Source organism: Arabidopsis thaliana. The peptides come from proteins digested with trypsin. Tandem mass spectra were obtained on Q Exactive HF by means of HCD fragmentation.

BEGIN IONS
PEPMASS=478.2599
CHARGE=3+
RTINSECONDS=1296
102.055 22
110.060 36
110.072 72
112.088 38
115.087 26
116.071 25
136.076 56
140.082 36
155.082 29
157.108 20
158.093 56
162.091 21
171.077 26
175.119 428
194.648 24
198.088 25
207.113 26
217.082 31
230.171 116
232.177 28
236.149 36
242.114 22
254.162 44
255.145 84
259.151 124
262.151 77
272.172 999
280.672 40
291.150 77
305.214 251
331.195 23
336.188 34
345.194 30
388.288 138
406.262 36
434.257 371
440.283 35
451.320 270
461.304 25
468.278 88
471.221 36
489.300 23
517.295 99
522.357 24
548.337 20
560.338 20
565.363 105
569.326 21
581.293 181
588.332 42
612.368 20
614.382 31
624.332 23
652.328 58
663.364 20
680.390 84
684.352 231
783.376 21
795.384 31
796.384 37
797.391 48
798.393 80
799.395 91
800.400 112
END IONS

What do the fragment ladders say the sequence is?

Precursor m/z = 478.2599, charge = 3+, neutral mass = 1431.758 Da.

y ions read from the C-terminal end; the starting point is water plus a proton (19.018):
y1 451.320: +432.302 = K(+304.21)
y2 565.363: +114.043 = N
y3 680.390: +115.027 = D
How far from the last y ion to MH+? 752.38 = a stretch that the mass alone does not identify

b fragments, read from the N-terminus, starting with one proton (1.007):
b1 434.257: +433.250 = E with the terminal +304.21
b2 581.293: +147.036 = M(+15.99)
b3 652.328: +71.035 = A

Joining the ladders at b 652.328 and y 680.390: 101.05 = T

The matching peptide is (tmtpro)-EM(ox)ATDNK(tmtpro); 1431.752 Da is its calculated mass.

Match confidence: near certain, 99%
Fragment ions: 451.320 [y1+]; 565.363 [y2+]; 680.390 [y3+]; 434.257 [b1+]; 581.293 [b2+]; 652.328 [b3+]; 548.337 [y2-NH3+]; 663.364 [y3-NH3+]; 517.295 [b2-CH4SO+]; 588.332 [b3-CH4SO+]; 406.262 [a1+]; 624.332 [a3+]; 102.055 [imm E]; 305.214 [whole tag]